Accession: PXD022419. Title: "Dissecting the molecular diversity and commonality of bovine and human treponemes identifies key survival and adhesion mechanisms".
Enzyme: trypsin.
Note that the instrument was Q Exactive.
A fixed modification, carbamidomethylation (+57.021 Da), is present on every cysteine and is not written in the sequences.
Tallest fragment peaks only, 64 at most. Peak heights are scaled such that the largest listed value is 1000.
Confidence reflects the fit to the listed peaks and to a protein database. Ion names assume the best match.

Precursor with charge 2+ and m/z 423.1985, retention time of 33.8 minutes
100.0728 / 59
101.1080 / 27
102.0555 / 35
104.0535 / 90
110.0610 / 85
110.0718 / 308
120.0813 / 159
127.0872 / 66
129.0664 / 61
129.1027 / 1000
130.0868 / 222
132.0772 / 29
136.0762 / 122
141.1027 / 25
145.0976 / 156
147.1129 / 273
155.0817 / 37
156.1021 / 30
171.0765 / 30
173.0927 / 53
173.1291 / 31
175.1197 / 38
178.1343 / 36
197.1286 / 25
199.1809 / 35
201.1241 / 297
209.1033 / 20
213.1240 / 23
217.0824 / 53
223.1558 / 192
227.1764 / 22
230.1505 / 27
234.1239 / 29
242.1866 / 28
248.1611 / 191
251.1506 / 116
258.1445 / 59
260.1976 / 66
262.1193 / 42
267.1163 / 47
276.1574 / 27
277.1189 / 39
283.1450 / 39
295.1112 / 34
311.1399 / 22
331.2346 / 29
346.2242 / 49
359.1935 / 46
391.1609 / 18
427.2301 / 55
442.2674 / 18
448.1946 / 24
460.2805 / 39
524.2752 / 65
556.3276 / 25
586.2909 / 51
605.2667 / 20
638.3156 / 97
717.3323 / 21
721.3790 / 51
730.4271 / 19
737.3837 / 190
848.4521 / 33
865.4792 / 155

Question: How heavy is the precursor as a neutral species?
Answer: The calculation (m/z − 1.00728) × 2 returns 844.382 Da.

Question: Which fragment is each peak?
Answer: 147.11 is y1 +K | 276.16 is y2 +E | 586.29 is y4 +YF | 717.33 is y5 +M | 129.07 is b2 +GA | 129.10 is y1-H2O | 130.09 is y1-NH3 | 258.14 is y2-H2O | 101.11 is Imm-K | 102.06 is Imm-E | 104.05 is Imm-M | 120.08 is Imm-F | 136.08 is Imm-Y

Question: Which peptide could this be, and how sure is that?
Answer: GAMYFEK [95%]
Probably co-isolated: ATDIKVNFETK, 3+, precursor 422.56. Ions: 173.09 is b2 | 248.16 is y2 | 524.28 is y4 | 638.32 is y5 | 737.38 is y6 | 865.48 is y7